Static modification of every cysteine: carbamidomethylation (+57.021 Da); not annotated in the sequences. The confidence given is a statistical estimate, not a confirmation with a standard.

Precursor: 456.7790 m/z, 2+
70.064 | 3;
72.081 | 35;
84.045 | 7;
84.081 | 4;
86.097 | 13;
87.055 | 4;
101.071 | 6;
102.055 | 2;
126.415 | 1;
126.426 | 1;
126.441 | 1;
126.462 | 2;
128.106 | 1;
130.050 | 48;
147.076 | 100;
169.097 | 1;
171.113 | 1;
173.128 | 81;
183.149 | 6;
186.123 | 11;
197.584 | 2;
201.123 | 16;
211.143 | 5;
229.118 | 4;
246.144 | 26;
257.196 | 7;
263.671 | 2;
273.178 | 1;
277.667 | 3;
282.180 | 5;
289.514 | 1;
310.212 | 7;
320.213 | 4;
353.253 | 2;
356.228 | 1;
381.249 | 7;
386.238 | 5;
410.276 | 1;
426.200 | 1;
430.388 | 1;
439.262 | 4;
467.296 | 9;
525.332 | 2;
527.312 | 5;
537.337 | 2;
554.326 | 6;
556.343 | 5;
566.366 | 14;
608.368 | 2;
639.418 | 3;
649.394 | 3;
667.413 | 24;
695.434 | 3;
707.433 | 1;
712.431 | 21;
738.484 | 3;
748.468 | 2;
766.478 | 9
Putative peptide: SLGKAPIVQ (prob. 99%)
Monoisotopic mass: 911.5440 Da | Share of listed intensity explained: 87% | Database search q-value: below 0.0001 | Protein: Phosphatidylinositol transfer protein SFH5 (SMACR_03640, A0A8S8ZAY3) | Position in protein: 353-361 | Protein's organism: Sordaria macrospora | Order not shown by the fragments: S1-L2, G3-K4, A5-P6
Annotated peaks:
70.064 | 3 Imm-P;
72.081 | 35 Imm-V;
84.045 | 7 Imm-Q-NH3;
84.081 | 4 Imm-K-NH3;
86.097 | 13 Imm-L/I;
87.055 | 4 unknown;
101.071 | 6 Imm-Q;
102.055 | 2 unknown;
126.415 | 1 unknown;
126.426 | 1 unknown;
126.441 | 1 unknown;
126.462 | 2 unknown;
128.106 | 1 unknown;
130.050 | 48 y_1-NH3+;
147.076 | 100 y_1+;
169.097 | 1 int AP;
171.113 | 1 int LG;
173.128 | 81 a_2+;
183.149 | 6 int PI-CO;
186.123 | 11 int GK;
197.584 | 2 unknown;
201.123 | 16 b_2+;
211.143 | 5 int PI;
229.118 | 4 y_2-NH3+;
246.144 | 26 y_2+;
257.196 | 7 unknown;
263.671 | 2 unknown;
273.178 | 1 unknown;
277.667 | 3 b_6++;
282.180 | 5 int API;
289.514 | 1 unknown;
310.212 | 7 int PIV;
320.213 | 4 unknown;
353.253 | 2 unknown;
356.228 | 1 unknown;
381.249 | 7 int APIV;
386.238 | 5 b_4+;
410.276 | 1 int KAPI;
426.200 | 1 unknown;
430.388 | 1 unknown;
439.262 | 4 b_5-H2O+;
467.296 | 9 unknown;
525.332 | 2 unknown;
527.312 | 5 y_5+;
537.337 | 2 unknown;
554.326 | 6 b_6+;
556.343 | 5 unknown;
566.366 | 14 unknown;
608.368 | 2 unknown;
639.418 | 3 a_7+;
649.394 | 3 b_7-H2O+;
667.413 | 24 b_7+;
695.434 | 3 unknown;
707.433 | 1 unknown;
712.431 | 21 y_7+;
738.484 | 3 a_8+;
748.468 | 2 b_8-H2O+;
766.478 | 9 b_8+

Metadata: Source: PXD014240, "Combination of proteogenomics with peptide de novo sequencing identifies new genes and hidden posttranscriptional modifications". The sample was sourced from Sordaria macrospora. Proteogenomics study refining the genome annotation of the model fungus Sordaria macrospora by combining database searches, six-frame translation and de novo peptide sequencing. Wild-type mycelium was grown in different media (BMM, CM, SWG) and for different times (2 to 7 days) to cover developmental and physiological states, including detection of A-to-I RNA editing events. Sample details: strain: R19027 (wild type); genotype: wild type; genome: PRJNA391581; material: mycelium; time: 7 days; medium: BMM liquid medium; method: trypsin digestion, pH 8. Digestion enzyme: trypsin.